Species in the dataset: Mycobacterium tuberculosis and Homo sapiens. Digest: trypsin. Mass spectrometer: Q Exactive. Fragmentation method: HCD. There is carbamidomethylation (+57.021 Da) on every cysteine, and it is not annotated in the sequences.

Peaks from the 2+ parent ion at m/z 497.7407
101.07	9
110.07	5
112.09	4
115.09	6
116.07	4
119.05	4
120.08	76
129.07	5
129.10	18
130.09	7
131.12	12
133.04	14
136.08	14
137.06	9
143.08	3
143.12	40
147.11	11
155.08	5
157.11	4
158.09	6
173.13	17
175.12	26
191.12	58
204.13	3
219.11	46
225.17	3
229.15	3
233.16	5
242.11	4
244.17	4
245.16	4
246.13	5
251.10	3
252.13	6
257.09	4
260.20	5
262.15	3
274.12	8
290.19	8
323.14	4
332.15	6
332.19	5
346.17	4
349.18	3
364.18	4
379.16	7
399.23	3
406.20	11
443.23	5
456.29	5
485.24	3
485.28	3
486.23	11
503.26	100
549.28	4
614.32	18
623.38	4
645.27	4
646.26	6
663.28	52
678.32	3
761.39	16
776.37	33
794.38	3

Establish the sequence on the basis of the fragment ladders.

The precursor m/z of 497.7407 at charge 2+ translates to a neutral mass of 993.467 Da.

y ladder as read from the C-terminus, with water plus a proton (19.018) as the base:
y1 175.12: +156.10 = R
y2 262.15: +87.03 = S
y3 349.18: +87.03 = S
y4 406.20: +57.02 = G
y5 503.26: +97.06 = P
y6 663.28: +160.02 = C(+57.02)
y7 776.37: +113.09 = L/I
Gap from the last y ion to MH+: 218.10 = a gap consistent with A + F

These singly charged ions give only part of the sequence: <gap 218.10>LCPGSSR. Read L as L or I.

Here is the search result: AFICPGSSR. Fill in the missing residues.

The gap of 218.10 is AF, calculated 218.106.
Peptide mass: 993.470 Da (calculated).

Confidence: 99%
Assigned peaks:
y1	175.12
y2	262.15
y3	349.18
y4	406.20
y5	503.26
y5(2+)	252.13
y6	663.28
y7	776.37
b2	219.11
y1-H2O	157.11
y1-NH3	158.09
y5-H2O	485.24
y5-NH3	486.23
y6-NH3	646.26
y6-H2O(2+)	323.14
a2	191.12
int PG	155.08
int PGS	242.11
int IC-CO	246.13
int IC	274.12
imm. R-NH3	112.09
imm. F	120.08
imm. C(cam)	133.04